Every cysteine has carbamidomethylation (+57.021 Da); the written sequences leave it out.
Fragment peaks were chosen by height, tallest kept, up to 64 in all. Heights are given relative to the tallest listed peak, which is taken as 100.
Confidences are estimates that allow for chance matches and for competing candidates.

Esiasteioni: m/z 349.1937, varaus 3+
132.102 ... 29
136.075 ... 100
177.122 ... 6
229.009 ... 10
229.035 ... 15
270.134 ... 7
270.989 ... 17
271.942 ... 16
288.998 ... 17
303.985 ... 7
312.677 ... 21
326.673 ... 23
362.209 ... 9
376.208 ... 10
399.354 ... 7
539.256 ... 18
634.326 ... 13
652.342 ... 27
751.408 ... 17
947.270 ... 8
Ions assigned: y1 = 132.102 | b5 = 539.256 | b5 2+ = 270.134 | b6 = 652.342 | b6 2+ = 326.673 | b7 = 751.408 | b7 2+ = 376.208 | b6-H2O = 634.326 | imm(Y) = 136.075
Call: KGEHSIVYL
Posterior probability: 99%
Could also be: none
Calculated monoisotopic mass: 1044.5604 Da
Matched intensity: 65%
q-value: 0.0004
From protein: Peptidyl-prolyl cis-trans isomerase FKBP4 (FKBP4, Q02790)
Species: Homo sapiens

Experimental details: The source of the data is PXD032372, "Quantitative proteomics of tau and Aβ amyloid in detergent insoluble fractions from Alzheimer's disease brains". Species sampled: Homo sapiens. Sample conditions: material: frontal cortex; clinical group: Alzheimer's disease. Protein cleavage by Lys-N. Instrument = Orbitrap Eclipse; fragmentation = HCD.